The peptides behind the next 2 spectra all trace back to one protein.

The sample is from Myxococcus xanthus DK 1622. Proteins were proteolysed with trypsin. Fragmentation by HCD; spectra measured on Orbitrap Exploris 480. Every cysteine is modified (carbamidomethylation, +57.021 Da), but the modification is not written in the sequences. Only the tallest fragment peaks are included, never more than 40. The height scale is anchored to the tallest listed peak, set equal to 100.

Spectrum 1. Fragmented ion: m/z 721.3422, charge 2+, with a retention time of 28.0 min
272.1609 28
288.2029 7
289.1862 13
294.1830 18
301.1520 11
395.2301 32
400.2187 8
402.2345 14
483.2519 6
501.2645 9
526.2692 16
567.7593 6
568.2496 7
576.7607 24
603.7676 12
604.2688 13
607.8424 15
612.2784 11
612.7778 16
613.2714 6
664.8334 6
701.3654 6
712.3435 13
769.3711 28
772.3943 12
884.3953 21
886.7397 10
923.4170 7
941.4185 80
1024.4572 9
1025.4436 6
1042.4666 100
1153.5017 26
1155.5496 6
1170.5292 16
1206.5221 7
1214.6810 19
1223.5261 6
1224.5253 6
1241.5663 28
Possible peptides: {"SLAQTGN[Deamidated]GWMTFK": "99%"}
Annotated peaks:
- b_3, 272.16
- y_2, 294.18
- int. AQT, 301.15
- y_3, 395.23
- b_4, 400.22
- b_5-18, 483.25
- b_5, 501.26
- y_4, 526.27
- y_10-18^2+, 576.76
- y_11-18^2+, 612.28
- y_11-17^2+, 612.78
- y_5, 712.34
- y_6, 769.37
- y_7, 884.40
- y_8-18, 923.42
- y_8, 941.42
- y_9-18, 1024.46
- y_9-17, 1025.44
- y_9, 1042.47
- y_10-17, 1153.50
- y_10, 1170.53
- y_11-17, 1224.53
- y_11, 1241.57

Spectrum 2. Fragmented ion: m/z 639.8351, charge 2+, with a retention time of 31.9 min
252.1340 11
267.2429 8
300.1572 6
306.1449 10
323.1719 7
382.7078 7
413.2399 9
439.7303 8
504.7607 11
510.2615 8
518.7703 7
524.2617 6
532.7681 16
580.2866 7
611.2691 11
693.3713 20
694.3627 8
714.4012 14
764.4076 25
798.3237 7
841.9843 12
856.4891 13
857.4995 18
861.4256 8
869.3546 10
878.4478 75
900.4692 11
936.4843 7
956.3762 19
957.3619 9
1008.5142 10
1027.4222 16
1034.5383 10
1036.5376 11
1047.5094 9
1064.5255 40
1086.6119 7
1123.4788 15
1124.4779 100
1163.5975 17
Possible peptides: {"THNLNLANWVP": "99%"}
Annotated peaks:
- b_7^2+, 382.71
- b_8^2+, 439.73
- b_9-17^2+, 524.26
- b_9^2+, 532.77
- b_5, 580.29
- b_6, 693.37
- b_7, 764.41
- b_8-17, 861.43
- b_8, 878.45
- a_9, 1036.54
- b_9-17, 1047.51
- b_9, 1064.53
- b_10, 1163.60

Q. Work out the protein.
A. Ribonucleoside-diphosphate reductase (MXAN_5057, Q1D2B1).

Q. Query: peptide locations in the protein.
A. THNLNLANWVP (319-329), SLAQTGNGWMTFK (390-402).

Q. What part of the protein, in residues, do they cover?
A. A total of 24 of 785 residues (3%).